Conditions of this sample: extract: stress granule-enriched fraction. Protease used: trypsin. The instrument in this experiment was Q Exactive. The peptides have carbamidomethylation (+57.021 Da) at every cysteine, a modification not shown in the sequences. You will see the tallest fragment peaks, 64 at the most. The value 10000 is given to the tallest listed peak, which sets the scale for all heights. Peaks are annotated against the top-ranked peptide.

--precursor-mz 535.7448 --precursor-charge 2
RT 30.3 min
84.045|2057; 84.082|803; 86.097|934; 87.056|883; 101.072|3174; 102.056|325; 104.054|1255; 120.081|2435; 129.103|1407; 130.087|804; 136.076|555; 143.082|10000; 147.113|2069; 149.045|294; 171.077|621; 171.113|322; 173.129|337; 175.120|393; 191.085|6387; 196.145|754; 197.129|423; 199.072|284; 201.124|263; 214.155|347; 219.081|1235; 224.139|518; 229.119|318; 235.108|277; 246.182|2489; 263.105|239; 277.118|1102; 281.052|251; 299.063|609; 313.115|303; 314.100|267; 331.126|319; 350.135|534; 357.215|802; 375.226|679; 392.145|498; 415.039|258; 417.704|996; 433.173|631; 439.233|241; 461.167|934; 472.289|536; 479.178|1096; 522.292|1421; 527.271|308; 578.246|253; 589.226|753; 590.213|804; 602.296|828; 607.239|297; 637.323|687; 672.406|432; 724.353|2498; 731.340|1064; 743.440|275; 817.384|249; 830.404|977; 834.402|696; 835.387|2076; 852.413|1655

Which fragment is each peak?
147.11 -> y1 +K, 246.18 -> y2 +V, 375.23 -> y3 +E, 522.29 -> y4 +F, 637.32 -> y5 +D, 724.35 -> y6 +S, 852.41 -> y7 +Q, 219.08 -> b2 +SM, 129.10 -> y1-H2O, 130.09 -> y1-NH3, 357.22 -> y3-H2O, 834.40 -> y7-H2O, 835.39 -> y7-NH3, 417.70 -> y7-H2O^2, 191.09 -> a2, 201.12 -> int. EV-CO, 229.12 -> int. EV, 235.11 -> int. DF-CO, 263.11 -> int. DF, 277.12 -> int. FE, 313.12 -> int. QSD-H2O, 331.13 -> int. QSD, 350.14 -> int. SDF, 392.15 -> int. DFE, 479.18 -> int. SDFE, 84.05 -> immonium E-H2O, 84.08 -> immonium K-NH3, 101.07 -> immonium Q, 102.06 -> immonium E, 104.05 -> immonium M, 120.08 -> immonium F

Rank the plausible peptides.
SMQSDFEVK (99%)

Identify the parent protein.
MSP domain-containing protein (FUG_LOCUS34911, A0A4E9EAA2, Gibberella zeae), residues 188 to 196 (other genes whose proteins hold it: 1).

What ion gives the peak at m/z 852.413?
The peak at m/z 852.413 is y7: the last 7 residues (QSDFEVK), charge 1+.

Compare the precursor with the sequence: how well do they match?
Against the calculated m/z of 535.7448, the error is 0.0 ppm.

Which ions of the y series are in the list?
y1, y2, y3, y4, y5, y6 and y7.